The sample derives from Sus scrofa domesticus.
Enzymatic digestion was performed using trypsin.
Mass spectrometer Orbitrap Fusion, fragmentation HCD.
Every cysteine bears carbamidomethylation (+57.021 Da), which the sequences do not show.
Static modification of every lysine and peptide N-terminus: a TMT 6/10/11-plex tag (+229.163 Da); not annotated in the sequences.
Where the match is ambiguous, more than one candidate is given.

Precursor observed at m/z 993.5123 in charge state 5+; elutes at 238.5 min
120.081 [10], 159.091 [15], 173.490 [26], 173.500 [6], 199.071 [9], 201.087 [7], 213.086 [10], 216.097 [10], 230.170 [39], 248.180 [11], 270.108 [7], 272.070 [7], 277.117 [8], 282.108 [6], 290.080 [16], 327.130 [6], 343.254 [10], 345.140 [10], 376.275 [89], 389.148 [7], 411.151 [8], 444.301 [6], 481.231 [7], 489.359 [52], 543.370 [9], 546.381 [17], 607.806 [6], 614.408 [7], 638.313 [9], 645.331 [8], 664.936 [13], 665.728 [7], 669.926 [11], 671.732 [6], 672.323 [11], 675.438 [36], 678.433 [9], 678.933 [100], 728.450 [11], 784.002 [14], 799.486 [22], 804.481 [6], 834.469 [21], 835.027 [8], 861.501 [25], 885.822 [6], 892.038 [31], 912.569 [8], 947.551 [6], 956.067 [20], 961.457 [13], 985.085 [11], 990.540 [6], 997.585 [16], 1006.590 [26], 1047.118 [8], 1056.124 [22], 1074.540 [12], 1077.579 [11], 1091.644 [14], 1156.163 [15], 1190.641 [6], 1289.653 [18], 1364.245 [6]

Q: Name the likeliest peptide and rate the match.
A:
1. LTVAGGAISKPLTDQTVAESQEAVFECEVANPDSEGEWLK | firm

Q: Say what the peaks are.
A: 120.081 (immonium F), 159.091 (immonium W), 201.087 (int. AE), 213.086 (int. PD), 216.097 (int. SQ), 230.170 (cleaved tag), 272.070 (int. EC-H2O), 277.117 (int. FE), 290.080 (int. EC), 327.130 (int. NPD), 343.254 (b(1)), 345.140 (int. TDQ), 376.275 (y(1)), 389.148 (int. CEV), 444.301 (b(2)), 489.359 (y(2)), 543.370 (b(3)), 614.408 (b(4)), 645.331 (y(9) 2+), 669.926 (b(10)-H2O 2+), 675.438 (y(3)), 678.933 (b(10) 2+), 728.450 (b(6)), 784.002 (b(12) 2+), 799.486 (b(7)), 804.481 (y(4)), 861.501 (y(5)), 892.038 (b(14) 2+), 912.569 (b(8)), 947.551 (b(15)-NH3 2+), 956.067 (b(15) 2+), 990.540 (y(6)), 997.585 (b(16)-H2O 2+), 1006.590 (b(16) 2+), 1047.118 (b(17)-H2O 2+), 1056.124 (b(17) 2+), 1077.579 (y(7)), 1091.644 (b(18) 2+), 1156.163 (b(19) 2+), 1289.653 (y(9))
Apparently also in the isolation window: WNTDNTLGTEIAIEDQICQGLK [z=3] - 546.381 (y(3)), 834.469 (y(5)), 961.457 (b(6)), 1074.540 (b(7)), 1190.641 (y(8))